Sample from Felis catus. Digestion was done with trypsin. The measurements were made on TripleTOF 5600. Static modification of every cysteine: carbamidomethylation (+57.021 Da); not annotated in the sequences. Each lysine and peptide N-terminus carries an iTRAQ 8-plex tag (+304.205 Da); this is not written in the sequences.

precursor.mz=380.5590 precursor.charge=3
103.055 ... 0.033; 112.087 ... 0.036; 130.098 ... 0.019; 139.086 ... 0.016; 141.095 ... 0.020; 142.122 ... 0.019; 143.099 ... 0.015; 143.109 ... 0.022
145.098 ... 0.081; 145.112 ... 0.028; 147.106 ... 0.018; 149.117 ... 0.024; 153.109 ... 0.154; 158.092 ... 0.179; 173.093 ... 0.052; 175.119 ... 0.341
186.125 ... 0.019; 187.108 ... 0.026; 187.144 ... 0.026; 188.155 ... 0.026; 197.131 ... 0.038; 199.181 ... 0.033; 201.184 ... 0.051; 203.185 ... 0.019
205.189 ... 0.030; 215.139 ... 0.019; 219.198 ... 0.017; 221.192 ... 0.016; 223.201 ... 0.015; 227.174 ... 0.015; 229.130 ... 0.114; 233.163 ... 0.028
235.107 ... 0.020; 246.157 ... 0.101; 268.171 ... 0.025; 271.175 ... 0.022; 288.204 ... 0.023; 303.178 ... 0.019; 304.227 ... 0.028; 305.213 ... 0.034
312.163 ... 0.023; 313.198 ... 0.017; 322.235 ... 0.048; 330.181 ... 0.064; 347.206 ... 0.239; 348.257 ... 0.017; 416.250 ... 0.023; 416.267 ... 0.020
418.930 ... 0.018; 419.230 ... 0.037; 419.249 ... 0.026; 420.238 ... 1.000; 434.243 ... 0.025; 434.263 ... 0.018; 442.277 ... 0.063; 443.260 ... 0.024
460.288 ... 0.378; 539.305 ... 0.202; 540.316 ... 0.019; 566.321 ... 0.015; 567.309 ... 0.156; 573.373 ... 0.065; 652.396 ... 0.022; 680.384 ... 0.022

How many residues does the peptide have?
Peptide length = 7 residues.

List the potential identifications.
DFLLTAR
Reliability: 99%

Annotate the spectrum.
  112.087 immonium R-17
  145.098 int. TA-28
  158.092 y1-17
  173.093 int. TA
  175.119 y1
  187.144 int. LT-28
  199.181 int. LL-28
  215.139 int. LT
  227.174 int. LL
  229.130 y2-17
  246.157 y2
  305.213 intact tag
  330.181 y3-17
  347.206 y3
  420.238 b1
  442.277 y4-18
  443.260 y4-17
  460.288 y4
  539.305 a2
  567.309 b2
  573.373 y5
  652.396 a3
  680.384 b3

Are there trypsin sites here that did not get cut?
The peptide contains none.

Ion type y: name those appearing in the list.
y1, y2, y3, y4 and y5.

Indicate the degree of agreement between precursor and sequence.
Theoretical m/z 380.5624; mass error -8.9 ppm.